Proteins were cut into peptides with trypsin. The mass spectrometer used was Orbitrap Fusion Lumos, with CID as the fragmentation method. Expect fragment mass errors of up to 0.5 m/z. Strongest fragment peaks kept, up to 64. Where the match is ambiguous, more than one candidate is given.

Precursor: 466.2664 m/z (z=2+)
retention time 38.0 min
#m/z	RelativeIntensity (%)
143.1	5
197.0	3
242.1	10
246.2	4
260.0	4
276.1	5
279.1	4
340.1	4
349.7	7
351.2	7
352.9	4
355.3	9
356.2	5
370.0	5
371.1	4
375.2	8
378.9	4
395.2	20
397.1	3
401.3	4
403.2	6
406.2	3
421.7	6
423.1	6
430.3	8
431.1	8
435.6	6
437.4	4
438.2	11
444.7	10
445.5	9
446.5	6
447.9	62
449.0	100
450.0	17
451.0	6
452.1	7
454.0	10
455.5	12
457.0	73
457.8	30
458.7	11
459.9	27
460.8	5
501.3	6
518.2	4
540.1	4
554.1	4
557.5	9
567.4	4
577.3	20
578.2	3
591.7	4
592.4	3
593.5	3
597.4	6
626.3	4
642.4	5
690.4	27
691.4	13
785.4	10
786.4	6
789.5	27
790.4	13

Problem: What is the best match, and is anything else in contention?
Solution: AAVLW[Oxidation]EVK
Posterior probability: 90%

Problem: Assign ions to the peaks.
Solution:
457.0 p-H2O++
690.4 y5
789.5 y6
577.3 y4
395.2 y6++
790.4 y6 M+1
691.4 y5 M+1
242.1 b3
785.4 b7
355.3 b4
375.2 y3
786.4 b7 M+1
143.1 b2
246.2 y2
578.2 y4 M+1

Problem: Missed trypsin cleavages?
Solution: No missed cleavages.

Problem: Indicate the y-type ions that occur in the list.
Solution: y2, y3, y4, y5 and y6.

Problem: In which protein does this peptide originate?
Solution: All-trans-retinol dehydrogenase [NAD(+)] ADH1B (ADH1B, P00325, Homo sapiens), residues 12 to 19.

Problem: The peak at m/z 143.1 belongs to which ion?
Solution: For m/z 143.1, the assignment is b2: the first 2 residues (AA), charge 1+.